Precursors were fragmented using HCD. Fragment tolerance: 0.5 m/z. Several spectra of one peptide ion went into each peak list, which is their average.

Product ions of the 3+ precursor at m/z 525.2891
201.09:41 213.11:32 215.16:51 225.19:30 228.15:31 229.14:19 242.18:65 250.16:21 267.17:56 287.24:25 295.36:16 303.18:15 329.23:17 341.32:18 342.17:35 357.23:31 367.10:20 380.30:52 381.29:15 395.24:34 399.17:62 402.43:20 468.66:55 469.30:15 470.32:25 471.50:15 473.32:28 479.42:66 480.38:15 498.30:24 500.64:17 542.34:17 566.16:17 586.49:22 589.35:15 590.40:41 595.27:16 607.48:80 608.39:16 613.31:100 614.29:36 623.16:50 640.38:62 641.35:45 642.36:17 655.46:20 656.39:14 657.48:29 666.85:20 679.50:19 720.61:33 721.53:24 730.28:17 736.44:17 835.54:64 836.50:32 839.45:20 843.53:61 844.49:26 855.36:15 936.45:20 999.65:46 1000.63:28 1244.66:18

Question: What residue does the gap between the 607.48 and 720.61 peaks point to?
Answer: Between the peaks lies a gap of 113.13, matching leucine or isoleucine (L/I), for which the residue mass is 113.08.

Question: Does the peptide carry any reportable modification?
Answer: Yes, this peptide has a heavy SILAC label on L12.

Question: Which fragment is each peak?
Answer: 380.30 = y3+ | 479.42 = y4+ | 607.48 = y5+ | 720.61 = y6+ | 835.54 = y7+ | 666.85 = y12++ | 242.18 = b2+ | 640.38 = b6+ | 657.48 = b12++ | 225.19 = b2-NH3+ | 381.29 = y3+ isotope | 480.38 = y4+ isotope | 608.39 = y5+ isotope | 836.50 = y7+ isotope

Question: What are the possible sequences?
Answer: LQPDEGVDIQVL[Label:13C(6)]NK (confidence 99%)